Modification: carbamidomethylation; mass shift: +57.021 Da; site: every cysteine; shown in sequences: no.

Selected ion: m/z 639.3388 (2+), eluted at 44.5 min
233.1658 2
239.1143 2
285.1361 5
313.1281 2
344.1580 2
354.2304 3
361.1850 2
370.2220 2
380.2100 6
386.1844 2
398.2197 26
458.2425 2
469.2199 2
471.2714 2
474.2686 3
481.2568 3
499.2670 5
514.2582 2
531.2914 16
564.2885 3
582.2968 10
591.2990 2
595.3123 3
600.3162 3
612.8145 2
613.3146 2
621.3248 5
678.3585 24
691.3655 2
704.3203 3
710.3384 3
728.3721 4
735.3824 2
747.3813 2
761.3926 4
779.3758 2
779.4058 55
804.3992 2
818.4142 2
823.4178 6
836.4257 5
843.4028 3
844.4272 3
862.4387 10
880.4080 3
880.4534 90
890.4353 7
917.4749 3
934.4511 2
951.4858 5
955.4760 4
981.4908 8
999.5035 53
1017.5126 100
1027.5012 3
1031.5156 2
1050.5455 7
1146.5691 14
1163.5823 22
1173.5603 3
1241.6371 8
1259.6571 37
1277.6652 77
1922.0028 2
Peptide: LFHTTFGLADR (0.50) or IFHTTFGLADR (0.50)
I/L variants: identical fragment masses.
Neutral mass: 1276.663 Da
Fragment matches for the leading candidate:
mz,ion
233.1658,a2
239.1143,int. HT
285.1361,int. FH
344.1580,y3-NH3
361.1850,y3
370.2220,a3
380.2100,b3-H2O
386.1844,int. FHT
398.2197,b3
471.2714,a4
474.2686,y4
481.2568,b4-H2O
499.2670,b4
514.2582,y5-NH3
531.2914,y5
582.2968,b5-H2O
600.3162,b5
678.3585,y6
747.3813,b6
761.3926,y7-H2O
779.4058,y7
804.3992,b7
862.4387,y8-H2O
880.4534,y8
999.5035,y9-H2O
1017.5126,y9
1146.5691,y10-H2O
1277.6652,prec

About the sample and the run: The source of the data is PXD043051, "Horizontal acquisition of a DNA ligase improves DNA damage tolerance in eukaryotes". The sample was prepared from Adineta vaga. Protein cleavage by trypsin. Instrument | timsTOF Pro.